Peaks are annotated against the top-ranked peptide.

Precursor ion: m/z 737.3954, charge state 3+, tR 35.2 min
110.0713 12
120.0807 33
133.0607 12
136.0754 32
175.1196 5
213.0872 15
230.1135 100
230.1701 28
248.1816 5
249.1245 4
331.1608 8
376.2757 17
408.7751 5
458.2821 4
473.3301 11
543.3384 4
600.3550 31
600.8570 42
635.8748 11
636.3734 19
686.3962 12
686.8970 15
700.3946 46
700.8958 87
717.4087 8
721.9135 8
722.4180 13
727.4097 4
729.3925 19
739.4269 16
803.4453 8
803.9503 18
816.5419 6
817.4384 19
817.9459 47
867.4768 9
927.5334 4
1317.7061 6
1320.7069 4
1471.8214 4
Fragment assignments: 120.0807 [immonium F]; 133.0607 [y_1]; 136.0754 [immonium Y]; 213.0872 [y_2-NH3]; 230.1135 [y_2]; 230.1701 [tag ion]; 249.1245 [FT internal]; 331.1608 [y_3]; 458.2821 [b_2]; 600.3550 [b_7^2+]; 600.8570 [b_7^2+ iso1]; 635.8748 [b_8^2+]; 700.3946 [b_9^2+]; 817.4384 [b_11^2+]
Top hit: (tmt)-VEK(tmt)PTADAEAYVFTPN - 99%
Elemental formula: C95[13C]8H158N20[15N]2O31
Theoretical neutral mass: 2209.1672 Da
Precursor error: -1.3 ppm
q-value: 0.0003
Precursor neutral mass: 2209.164 Da

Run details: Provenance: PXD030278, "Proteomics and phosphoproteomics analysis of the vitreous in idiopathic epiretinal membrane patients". Organism(s): Homo sapiens. Recorded for this sample: material: vitreous humor. The protease here was trypsin. The instrument in this experiment was Orbitrap Exploris 480; ions were fragmented by HCD.